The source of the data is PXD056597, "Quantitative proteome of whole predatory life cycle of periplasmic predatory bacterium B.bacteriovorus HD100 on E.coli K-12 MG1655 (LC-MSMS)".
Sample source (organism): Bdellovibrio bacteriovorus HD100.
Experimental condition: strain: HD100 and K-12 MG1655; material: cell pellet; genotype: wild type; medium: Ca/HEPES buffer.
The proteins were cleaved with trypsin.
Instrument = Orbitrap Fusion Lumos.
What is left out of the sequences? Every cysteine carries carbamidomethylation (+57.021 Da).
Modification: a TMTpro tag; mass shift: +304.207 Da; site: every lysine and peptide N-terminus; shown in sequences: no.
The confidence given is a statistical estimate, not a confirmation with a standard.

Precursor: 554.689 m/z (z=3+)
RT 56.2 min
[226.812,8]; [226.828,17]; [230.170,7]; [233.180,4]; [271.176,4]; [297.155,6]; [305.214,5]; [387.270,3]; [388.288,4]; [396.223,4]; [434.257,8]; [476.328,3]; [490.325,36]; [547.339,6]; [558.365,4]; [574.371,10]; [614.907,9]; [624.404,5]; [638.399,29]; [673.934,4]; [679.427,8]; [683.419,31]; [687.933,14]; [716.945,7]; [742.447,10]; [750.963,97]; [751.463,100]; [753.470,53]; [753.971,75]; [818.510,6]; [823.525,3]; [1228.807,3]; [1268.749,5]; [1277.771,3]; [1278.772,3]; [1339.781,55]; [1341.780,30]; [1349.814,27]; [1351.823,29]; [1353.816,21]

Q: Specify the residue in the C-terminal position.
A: Arginine, written R.

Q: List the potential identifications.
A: ELKPAQVLR
Conf.: 0.99

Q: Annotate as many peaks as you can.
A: y(2)-NH3 at 271.176, int(PAQ) at 297.155, cleaved tag at 305.214, y(3) at 387.270, int(PAQV) at 396.223, b(1) at 434.257, b(3)^2 at 490.325, b(2) at 547.339, y(7)^2 at 558.365, b(5)^2 at 574.371, y(8)^2 at 614.907, b(6)^2 at 638.399, b(7)-NH3^2 at 679.427, y(6) at 683.419, b(7)^2 at 687.933, y(8) at 1228.807

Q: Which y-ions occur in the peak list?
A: y3, y6, y7 and y8.

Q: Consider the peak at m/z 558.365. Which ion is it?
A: At m/z 558.365: y(7)^2, corresponding to the last 7 residues (KPAQVLR), charge 2+.

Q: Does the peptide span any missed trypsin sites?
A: No.

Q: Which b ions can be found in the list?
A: b1, b2, b3, b5, b6 and b7.